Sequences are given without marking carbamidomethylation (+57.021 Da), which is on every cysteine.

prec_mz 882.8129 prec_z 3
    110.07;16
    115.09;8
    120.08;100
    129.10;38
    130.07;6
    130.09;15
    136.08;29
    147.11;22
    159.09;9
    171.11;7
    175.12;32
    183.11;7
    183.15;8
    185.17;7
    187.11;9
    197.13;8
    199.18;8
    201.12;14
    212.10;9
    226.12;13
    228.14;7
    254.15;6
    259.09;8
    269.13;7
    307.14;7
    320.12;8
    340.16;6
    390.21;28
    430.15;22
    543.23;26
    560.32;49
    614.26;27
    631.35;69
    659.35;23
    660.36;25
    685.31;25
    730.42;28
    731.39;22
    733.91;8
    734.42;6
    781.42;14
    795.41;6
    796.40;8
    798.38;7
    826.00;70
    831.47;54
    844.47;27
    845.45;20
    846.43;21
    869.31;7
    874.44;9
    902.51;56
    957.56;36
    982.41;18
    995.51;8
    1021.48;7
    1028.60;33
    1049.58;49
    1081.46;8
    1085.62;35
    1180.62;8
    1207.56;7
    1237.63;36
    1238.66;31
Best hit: IGRQEFLLAGPGGLGMFATVAGISQR - 99%
Chemical formula: C118H192N34O33S
Calculated mass: 2645.4112 Da
Mass error: +2.2 ppm
Protein: Transforming growth factor-beta receptor-associated protein 1 (TGFBRAP1, Q8WUH2)
Protein positions: 216-241
Species: Homo sapiens
Observed mass: 2645.417 Da
Order taken from the database: I1-G2, R3-F6, P11-L14, G22-I23, S24-Q25
Fragment matches: 120.08 [immonium F] | 171.11 [b_2] | 175.12 [y_1] | 183.11 [TV-H2O internal] | 201.12 [TV internal] | 212.10 [GPG internal] | 226.12 [AGP internal] | 228.14 [GGL internal] | 269.13 [GPGG internal] | 390.21 [y_3] | 560.32 [y_5] | 631.35 [y_6] | 730.42 [y_7] | 731.39 [b_6] | 733.91 [b_15++] | 781.42 [y_16++] | 831.47 [y_8] | 844.47 [b_7] | 845.45 [y_18++] | 902.51 [y_9] | 957.56 [b_8] | 1028.60 [b_9] | 1049.58 [y_10] | 1085.62 [b_10] | 1180.62 [y_11] | 1237.63 [y_12] | 1238.66 [y_24++]

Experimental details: Sample: Homo sapiens. Digested with trypsin. Method used for fragmentation: HCD.